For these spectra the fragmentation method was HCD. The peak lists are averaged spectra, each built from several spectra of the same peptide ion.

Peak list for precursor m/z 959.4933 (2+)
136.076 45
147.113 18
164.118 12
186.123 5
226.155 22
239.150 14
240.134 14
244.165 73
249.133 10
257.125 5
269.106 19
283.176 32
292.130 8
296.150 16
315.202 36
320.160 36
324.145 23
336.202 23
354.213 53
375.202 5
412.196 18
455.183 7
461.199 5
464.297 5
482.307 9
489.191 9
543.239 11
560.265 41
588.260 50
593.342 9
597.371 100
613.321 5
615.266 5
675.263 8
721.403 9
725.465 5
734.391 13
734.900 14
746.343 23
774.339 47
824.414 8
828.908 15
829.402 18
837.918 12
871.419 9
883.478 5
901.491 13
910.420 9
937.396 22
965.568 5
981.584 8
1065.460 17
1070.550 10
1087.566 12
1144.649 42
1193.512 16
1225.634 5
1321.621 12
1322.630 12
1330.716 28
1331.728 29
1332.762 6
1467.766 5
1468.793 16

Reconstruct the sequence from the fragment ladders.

Converting the precursor at m/z 959.4933 (2+) to neutral mass gives 1916.972 Da.

y-ion series, C-terminus onward, starting at 19.018 (water plus a proton):
y1 147.113: +128.095 = K
y2 244.165: +97.052 = P
y3 315.202: +71.037 = A
y 597.371: +282.169 = a stretch that the mass alone does not identify
y 725.465: +128.094 = K
y 981.584: +256.119 = a gap consistent with Q + Q
y 1144.649: +163.065 = Y
y 1330.716: +186.067 = W
y 1467.766: +137.050 = H
Mass difference, last y ion to MH+: 450.21 = a stretch that the mass alone does not identify

The b ions, taken from the N-terminus, build up from a proton (1.007):
b 320.160: +319.153 = a gap consistent with R + Y
b 588.260: +268.100 = a gap consistent with H + M
b 774.339: +186.079 = W
b 937.396: +163.057 = Y
b 1065.460: +128.064 = Q
b 1193.512: +128.052 = Q
b 1321.621: +128.109 = K

Across the two ladders, b 320.160 to the complement of y 1467.766: 131.06 = M

From these steps alone: <319.153>MHWYQQK<282.169>APK.

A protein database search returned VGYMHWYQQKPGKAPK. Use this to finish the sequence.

VGY accounts for the 319.153 gap (calc. 319.153).
PGK accounts for the 282.169 gap (calc. 282.169).
Calculated mass 1916.972 Da; observed 1916.972 Da.

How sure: 99%
Fragment annotation: 136.076 is Y immonium, 147.113 is y1, 186.123 is GK internal, 226.155 is y2-18, 244.165 is y2, 257.125 is QQ internal, 269.106 is MH internal, 283.176 is KPG internal, 292.130 is YQ internal, 296.150 is HW-28 internal, 315.202 is y3, 320.160 is b3, 324.145 is HW internal, 354.213 is QKP internal, 455.183 is MHW internal, 489.191 is GYMH internal, 560.265 is a5, 588.260 is b5, 597.371 is y6, 615.266 is HWYQ internal, 725.465 is y7, 734.391 is y12^2+, 734.900 is y12^2+ isotope, 746.343 is a6, 774.339 is b6, 828.908 is b14-18^2+, 829.402 is b14-17^2+, 837.918 is b14^2+, 937.396 is b7, 981.584 is y9, 1065.460 is b8, 1144.649 is y10, 1193.512 is b9, 1321.621 is b10, 1322.630 is b10 isotope, 1330.716 is y11, 1331.728 is y11 isotope, 1467.766 is y12